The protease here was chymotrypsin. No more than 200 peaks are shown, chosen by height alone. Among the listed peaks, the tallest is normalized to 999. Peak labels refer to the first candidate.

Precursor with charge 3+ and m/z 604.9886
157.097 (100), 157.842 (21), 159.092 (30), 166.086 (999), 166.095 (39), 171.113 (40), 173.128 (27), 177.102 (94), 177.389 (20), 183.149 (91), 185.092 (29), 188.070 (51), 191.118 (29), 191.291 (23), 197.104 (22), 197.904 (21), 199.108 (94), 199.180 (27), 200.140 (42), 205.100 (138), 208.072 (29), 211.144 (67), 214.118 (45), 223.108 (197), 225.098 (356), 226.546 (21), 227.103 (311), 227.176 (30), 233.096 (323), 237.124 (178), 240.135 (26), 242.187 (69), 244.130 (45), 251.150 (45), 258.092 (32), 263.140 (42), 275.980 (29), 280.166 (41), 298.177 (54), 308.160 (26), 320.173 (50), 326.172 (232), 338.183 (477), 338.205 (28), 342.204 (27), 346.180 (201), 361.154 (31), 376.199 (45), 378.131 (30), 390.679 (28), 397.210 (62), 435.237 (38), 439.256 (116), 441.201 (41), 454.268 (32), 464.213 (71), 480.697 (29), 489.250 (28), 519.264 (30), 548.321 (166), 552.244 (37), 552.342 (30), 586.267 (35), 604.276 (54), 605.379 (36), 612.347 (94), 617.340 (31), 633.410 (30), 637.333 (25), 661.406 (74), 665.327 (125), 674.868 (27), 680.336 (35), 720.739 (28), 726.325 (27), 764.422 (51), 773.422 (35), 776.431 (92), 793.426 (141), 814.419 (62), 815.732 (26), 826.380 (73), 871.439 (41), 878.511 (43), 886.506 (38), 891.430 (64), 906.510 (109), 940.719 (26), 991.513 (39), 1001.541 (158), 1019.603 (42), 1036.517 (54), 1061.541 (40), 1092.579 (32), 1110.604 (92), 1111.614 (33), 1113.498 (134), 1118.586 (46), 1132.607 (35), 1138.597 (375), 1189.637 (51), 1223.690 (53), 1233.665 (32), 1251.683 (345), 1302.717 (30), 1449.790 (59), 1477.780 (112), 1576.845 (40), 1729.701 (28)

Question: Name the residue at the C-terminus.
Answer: The residue is phenylalanine (F).

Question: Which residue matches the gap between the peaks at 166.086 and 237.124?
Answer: Gap 71.038: alanine (A), residue mass 71.037.

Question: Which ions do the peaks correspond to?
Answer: [(166.086, "y1 +F"), (237.124, "y2 +A"), (233.096, "b2 +TM"), (346.180, "b3 +I"), (773.422, "b7"), (886.506, "b8 +L"), (1001.541, "b9 +D"), (1138.597, "b10 +H"), (1251.683, "b11 +L"), (674.868, "b12^2 +P"), (1477.780, "b13 +E"), (1576.845, "b14 +V"), (1449.790, "y13-18"), (1233.665, "b11-18"), (617.340, "b11-18^2"), (205.100, "a2"), (1110.604, "a10"), (1223.690, "a11"), (308.160, "internal PEV-18"), (326.172, "internal PEV"), (397.210, "internal PEVA"), (439.256, "internal LPEV"), (1111.614, "a10 iso1")]

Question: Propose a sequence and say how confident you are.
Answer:
1) TMILKGELDHLPEVAF (secure, 99%)

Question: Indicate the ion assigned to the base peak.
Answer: m/z 166.086 corresponds to y1, i.e. the last residue (F), charge 1+.

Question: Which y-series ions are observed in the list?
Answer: y1 and y2.

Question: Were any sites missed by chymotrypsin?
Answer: 2 found, after L4 and L8.